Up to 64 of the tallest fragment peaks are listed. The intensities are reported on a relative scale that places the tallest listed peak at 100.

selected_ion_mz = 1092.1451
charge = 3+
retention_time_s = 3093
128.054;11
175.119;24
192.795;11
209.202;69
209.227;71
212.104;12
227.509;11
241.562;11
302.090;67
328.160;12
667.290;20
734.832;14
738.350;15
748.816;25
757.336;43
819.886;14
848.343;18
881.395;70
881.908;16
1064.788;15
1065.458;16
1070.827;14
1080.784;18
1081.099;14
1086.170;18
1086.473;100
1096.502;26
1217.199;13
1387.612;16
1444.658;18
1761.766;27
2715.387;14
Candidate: QAQQQQHYGSHGYPNYYQSQTEM(+15.99)SLER
Confidence: 0.60
Runners-up: n/a
Neutral mass: 3273.413 Da
Ion assignments: 175.119 is y1+, 881.395 is y7+, 1096.502 is y9+, 1387.612 is y11+, 1761.766 is y14+, 328.160 is b3+, 757.336 is b13++, 667.290 is b12-NH3++, 748.816 is b13-NH3++, 1086.473 is p-NH3+++, 212.104 is PN internal

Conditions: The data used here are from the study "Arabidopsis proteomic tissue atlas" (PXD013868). Source species: Arabidopsis thaliana. Experimental condition: strain: Columbia-0; genotype: wild type. The sample was digested using trypsin. Run on Q Exactive HF, fragmented with HCD.